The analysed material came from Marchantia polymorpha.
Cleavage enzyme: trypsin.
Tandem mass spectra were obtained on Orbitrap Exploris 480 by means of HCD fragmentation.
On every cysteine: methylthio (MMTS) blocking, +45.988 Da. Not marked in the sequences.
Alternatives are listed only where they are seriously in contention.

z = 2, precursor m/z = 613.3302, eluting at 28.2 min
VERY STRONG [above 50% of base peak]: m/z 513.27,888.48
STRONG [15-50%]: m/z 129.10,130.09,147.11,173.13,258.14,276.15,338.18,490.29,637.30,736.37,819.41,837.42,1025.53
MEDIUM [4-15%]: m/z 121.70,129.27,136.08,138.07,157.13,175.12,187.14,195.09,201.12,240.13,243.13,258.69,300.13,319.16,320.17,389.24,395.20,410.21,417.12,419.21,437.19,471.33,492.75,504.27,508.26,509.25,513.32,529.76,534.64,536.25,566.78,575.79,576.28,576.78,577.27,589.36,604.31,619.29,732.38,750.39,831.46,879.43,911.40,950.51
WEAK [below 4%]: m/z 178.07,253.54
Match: SLHGNQVTIEK [99%]
PTMs: none; Calculated monoisotopic mass: 1224.6463 Da; Explained intensity: 78%; Backbone bonds with an ion: 9 of 10; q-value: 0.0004; From protein: Ubiquitin-like domain-containing protein (AXG93_285s1340, A0A176VS16); Order taken from the database: S1-L2
Peak identities: y_1-H2O = 129.10, y_1-NH3 = 130.09, y_1 = 147.11, a_2 = 173.13, internal-HG = 195.09, b_2 = 201.12, internal-IE = 243.13, y_2-H2O = 258.14, y_2 = 276.15, internal-GNQ = 300.13, b_6++ = 319.16, b_3-H2O = 320.17, b_3 = 338.18, y_3 = 389.24, b_4 = 395.20, b_8-H2O++ = 410.21, b_8++ = 419.21, internal-HGNQ = 437.19, y_4 = 490.29, y_9-H2O++ = 504.27, b_5 = 509.25, y_9++ = 513.27, y_5 = 589.36, b_6-H2O = 619.29, b_6 = 637.30, b_7 = 736.37, b_8-H2O = 819.41, y_7 = 831.46, b_8 = 837.42, y_8 = 888.48, b_9 = 950.51, y_9 = 1025.53